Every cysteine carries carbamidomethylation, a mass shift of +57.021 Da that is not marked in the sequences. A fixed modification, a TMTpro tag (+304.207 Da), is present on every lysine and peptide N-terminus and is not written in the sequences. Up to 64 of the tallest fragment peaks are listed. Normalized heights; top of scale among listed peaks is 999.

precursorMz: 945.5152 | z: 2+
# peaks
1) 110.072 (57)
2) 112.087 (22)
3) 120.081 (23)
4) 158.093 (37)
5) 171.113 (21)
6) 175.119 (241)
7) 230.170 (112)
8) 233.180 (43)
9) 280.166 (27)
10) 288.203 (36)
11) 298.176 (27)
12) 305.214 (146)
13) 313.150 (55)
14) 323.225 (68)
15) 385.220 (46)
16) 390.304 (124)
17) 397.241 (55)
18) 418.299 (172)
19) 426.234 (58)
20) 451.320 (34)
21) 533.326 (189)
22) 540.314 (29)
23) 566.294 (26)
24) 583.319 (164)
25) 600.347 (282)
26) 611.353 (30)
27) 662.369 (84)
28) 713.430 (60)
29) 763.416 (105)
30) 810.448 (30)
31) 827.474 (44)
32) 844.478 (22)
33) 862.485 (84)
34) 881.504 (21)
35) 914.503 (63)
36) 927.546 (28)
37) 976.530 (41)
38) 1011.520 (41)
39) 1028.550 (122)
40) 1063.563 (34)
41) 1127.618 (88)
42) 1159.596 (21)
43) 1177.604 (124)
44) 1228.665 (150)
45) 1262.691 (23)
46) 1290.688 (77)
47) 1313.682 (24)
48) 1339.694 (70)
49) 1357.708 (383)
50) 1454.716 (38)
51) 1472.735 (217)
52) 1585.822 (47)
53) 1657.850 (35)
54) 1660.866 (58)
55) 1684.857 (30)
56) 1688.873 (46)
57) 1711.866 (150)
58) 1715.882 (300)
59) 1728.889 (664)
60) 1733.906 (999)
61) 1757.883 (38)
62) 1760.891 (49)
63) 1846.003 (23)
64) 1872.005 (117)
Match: IDETVNSNIPTNLR [confident, 99%]
Mass error: -1.1 ppm
Cleavages seen: 11 of 13
Protein match: Fibrinogen beta chain (FGB, P02675)
Residues: 183-196
Protein's organism: Homo sapiens
Observed mass: 1889.016 Da
Cleavage: one end was not made by the enzyme
Order taken from the database: P10-N12
Matched peaks:
m/z 112.087: R-NH3 immonium
m/z 158.093: y1-NH3+
m/z 175.119: y1+
m/z 288.203: y2+
m/z 305.214: cleaved tag
m/z 313.150: int. PTN
m/z 385.220: y3-NH3+
m/z 390.304: a1+
m/z 418.299: b1+
m/z 426.234: int. NIPT
m/z 533.326: b2+
m/z 583.319: y5-NH3+
m/z 600.347: y5+
m/z 662.369: b3+
m/z 713.430: y6+
m/z 763.416: b4+
m/z 810.448: y7-NH3+
m/z 827.474: y7+
m/z 844.478: b5-H2O+
m/z 862.485: b5+
m/z 914.503: y8+
m/z 976.530: b6+
m/z 1011.520: y9-NH3+
m/z 1028.550: y9+
m/z 1063.563: b7+
m/z 1127.618: y10+
m/z 1159.596: b8-H2O+
m/z 1177.604: b8+
m/z 1228.665: y11+
m/z 1262.691: a9+
m/z 1290.688: b9+
m/z 1339.694: y12-H2O+
m/z 1357.708: y12+
m/z 1454.716: y13-H2O+
m/z 1472.735: y13+

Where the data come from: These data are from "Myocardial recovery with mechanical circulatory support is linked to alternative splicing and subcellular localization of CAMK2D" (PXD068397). The sample is from Homo sapiens. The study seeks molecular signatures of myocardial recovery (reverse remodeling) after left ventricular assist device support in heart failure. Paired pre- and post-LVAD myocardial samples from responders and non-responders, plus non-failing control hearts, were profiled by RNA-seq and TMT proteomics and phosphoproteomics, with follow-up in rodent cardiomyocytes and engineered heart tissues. The sample was digested using trypsin. Recorded on Q Exactive HF-X. Where isotope peaks gave a fragment's charge, it was converted to its singly charged m/z.